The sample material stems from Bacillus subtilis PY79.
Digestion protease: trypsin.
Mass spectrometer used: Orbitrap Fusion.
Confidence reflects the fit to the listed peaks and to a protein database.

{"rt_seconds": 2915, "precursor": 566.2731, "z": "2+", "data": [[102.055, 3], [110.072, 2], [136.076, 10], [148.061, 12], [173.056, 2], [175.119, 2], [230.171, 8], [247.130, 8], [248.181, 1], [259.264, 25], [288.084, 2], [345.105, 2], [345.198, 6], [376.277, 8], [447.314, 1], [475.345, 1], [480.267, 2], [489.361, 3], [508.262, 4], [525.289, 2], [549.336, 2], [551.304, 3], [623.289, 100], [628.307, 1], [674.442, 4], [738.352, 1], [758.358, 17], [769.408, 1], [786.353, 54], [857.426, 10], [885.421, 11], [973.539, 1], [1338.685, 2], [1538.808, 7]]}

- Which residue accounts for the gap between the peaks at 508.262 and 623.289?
  The gap amounts to 115.027; the matching residue is aspartate (D) at residue mass 115.027.

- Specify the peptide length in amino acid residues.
  Residue count: 7.

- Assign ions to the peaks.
  623.289 b3, 786.353 b4, 758.358 a4, 148.061 y1, 885.421 b5, 136.076 immonium Y, 857.426 a5, 230.171 cleaved tag, 247.130 y2, 345.198 b1, 508.262 b2, 102.055 immonium E, 480.267 a2

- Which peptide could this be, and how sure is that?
  [TMT6plex]-DYDYVVE
Confidence in the match: near certain

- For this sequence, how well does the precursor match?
  theoretical_mz=566.2740; error=-1.6 ppm.

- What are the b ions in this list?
  b1, b2, b3, b4 and b5.

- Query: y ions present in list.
  y1 and y2.

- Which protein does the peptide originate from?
  Spore coat protein C (cotC, P07790), residues 52 to 58.